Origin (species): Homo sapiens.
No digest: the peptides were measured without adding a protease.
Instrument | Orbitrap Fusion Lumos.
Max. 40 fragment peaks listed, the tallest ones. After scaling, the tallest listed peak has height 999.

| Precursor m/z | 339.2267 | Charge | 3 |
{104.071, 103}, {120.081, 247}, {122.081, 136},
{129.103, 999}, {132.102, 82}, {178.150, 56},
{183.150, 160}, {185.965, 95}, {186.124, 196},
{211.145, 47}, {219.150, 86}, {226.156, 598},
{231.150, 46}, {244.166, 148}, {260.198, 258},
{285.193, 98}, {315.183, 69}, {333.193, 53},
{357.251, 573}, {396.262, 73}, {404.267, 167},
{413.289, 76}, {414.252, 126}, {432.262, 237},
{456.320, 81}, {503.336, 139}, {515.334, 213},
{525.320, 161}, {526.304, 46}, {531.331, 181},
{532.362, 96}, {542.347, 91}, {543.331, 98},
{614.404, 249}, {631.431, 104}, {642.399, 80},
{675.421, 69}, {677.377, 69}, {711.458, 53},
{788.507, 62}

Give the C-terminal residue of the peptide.
Leucine or isoleucine, L/I.

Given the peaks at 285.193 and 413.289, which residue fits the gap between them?
That is a gap of 128.096, so it matches lysine (K) (residue mass 128.095).

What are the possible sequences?
KVGKFVPKI
Probability: 99%
Alternatives: none found

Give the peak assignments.
357.25 y3, 260.20 y2, 120.08 F immonium, 432.26 internal-VGKF, 543.33 b5-NH3, 285.19 b3, 542.35 b5-H2O, 132.10 y1, 456.32 y4, 642.40 b6-NH3, 413.29 b4, 396.26 b4-NH3, 788.51 y7, 333.19 internal-GKF, 211.15 b2-NH3